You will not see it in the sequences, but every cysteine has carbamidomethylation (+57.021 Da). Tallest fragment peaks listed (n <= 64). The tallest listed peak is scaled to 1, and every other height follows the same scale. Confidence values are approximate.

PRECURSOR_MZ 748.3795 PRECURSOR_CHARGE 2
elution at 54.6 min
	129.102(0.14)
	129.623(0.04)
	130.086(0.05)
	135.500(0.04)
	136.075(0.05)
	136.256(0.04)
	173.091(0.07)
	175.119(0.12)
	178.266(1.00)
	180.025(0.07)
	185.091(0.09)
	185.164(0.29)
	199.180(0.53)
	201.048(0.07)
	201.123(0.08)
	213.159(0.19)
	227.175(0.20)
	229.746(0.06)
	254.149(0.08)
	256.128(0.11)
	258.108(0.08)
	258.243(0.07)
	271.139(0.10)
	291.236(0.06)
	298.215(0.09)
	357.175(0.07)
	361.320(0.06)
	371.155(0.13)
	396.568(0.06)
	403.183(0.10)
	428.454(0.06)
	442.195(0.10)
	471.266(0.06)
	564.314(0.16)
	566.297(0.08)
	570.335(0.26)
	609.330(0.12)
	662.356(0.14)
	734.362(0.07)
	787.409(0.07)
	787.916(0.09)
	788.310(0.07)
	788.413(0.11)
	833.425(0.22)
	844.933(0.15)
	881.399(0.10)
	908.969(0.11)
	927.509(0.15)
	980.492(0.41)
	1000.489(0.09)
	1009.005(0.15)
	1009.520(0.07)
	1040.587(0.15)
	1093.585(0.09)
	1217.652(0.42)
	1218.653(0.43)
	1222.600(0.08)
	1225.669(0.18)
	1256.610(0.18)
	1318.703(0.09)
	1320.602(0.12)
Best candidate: TTAEIFGNPNYLR
Estimated probability: 0.99
Elemental formula: C67H102N18O21
Calculated monoisotopic mass: 1494.7467 Da
Precursor error: -1.5 ppm
Intensity explained: 16%
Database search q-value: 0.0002
Assignments:
m/z 980.492: y8
m/z 833.425: y7
m/z 662.356: y5
m/z 175.119: y1
m/z 256.128: b3-18
m/z 403.183: b4
m/z 185.091: b2-18
m/z 1093.585: y9
m/z 1222.600: y10
m/z 136.075: Y immonium
Likely also present: IIAEGANGPTTPEADKIFLER [z=3] - b2 227.175, b3 298.215, y4 564.314, y10 1217.652, y11 1318.703

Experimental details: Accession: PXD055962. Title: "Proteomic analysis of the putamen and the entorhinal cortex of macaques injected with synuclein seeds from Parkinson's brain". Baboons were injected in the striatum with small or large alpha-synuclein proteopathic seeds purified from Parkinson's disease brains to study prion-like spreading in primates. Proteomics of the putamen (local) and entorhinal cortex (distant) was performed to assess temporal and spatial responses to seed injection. Recorded for this sample: organism: Papio (baboon). Protein cleavage by trypsin. Peptides were fragmented with HCD and the spectra were recorded on Orbitrap Fusion Lumos.